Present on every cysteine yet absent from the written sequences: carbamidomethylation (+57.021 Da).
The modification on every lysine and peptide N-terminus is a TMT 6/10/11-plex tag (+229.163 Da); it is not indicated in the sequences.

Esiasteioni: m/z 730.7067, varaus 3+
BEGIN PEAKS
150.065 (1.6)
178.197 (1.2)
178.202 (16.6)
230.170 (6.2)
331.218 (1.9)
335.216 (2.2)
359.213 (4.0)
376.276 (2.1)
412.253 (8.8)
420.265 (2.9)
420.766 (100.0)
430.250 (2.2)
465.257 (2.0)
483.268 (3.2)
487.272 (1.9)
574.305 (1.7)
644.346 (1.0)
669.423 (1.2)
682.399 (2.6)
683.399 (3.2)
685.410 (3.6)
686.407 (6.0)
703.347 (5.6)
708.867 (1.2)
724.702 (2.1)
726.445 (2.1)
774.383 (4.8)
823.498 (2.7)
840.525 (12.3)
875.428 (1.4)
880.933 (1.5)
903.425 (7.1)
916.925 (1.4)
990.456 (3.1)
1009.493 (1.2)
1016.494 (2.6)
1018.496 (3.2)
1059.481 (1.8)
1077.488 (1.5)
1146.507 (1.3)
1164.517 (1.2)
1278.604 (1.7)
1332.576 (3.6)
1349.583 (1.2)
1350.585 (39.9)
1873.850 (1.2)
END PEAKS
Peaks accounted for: 376.276 (y1), 840.525 (y6), 420.766 (y6^2), 644.346 (y11^2), 708.867 (y12^2), 880.933 (y16^2), 359.213 (b1), 430.250 (b2), 487.272 (b3), 574.305 (b4), 703.347 (b5), 774.383 (b6), 903.425 (b7), 990.456 (b8), 1077.488 (b9), 1164.517 (b10), 1350.585 (b12), 669.423 (y4-17), 335.216 (y4-17^2), 726.445 (y5-17), 823.498 (y6-17), 412.253 (y6-17^2), 1059.481 (b9-18), 1146.507 (b10-18), 1332.576 (b12-18), 331.218 (a1), 875.428 (a7), 724.702 (precursor-18^3), 465.257 (internal PGPGR), 230.170 (tag ion)
Hits: {"EAGSEAESSSADPGPGRK": "confident, 99%"}
Theoretical neutral mass: 2189.0966 Da
Precursor error: +0.8 ppm
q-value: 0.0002
Taxon: Mus musculus

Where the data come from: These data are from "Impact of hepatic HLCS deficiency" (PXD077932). The sample was taken from Mus musculus. Conditions of this sample: run type: fraction series; material: liver; genotype: Hlcs floxed; time: 24 h fasted; tmt mix: eGFP-injected control and iCre-injected Hlcs liver knockout; fraction: 6. Protease: trypsin. Instrument: Orbitrap Fusion Lumos; fragmentation: HCD.